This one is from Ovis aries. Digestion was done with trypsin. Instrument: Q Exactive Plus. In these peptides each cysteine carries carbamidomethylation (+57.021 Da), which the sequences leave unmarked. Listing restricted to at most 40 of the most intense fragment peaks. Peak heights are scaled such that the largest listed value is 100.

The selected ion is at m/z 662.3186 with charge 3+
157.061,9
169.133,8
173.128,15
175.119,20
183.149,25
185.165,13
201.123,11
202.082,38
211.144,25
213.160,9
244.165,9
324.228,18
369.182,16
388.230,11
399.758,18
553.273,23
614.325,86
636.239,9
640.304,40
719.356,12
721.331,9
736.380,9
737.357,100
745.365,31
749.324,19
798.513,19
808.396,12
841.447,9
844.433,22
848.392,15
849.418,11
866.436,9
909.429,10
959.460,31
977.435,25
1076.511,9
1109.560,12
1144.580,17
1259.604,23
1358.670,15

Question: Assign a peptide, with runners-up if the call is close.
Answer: YDGYHLVEVTAPSSYAGR, probability 99%

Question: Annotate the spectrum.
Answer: 175.119 = y1, 369.182 = y7^2+, 553.273 = y5, 636.239 = b5, 640.304 = y6, 721.331 = a6, 737.357 = y7, 749.324 = b6, 808.396 = y8, 848.392 = b7, 977.435 = b8, 1076.511 = b9
Probable co-eluting peptide: SNTPILVDGKDVMPEVNR, charge 3, m/z 662.01; its peaks: 202.082 = b2, 388.230 = y3, 614.325 = y5, 745.365 = y6, 844.433 = y7, 959.460 = y8, 1144.580 = y10, 1259.604 = y11, 1358.670 = y12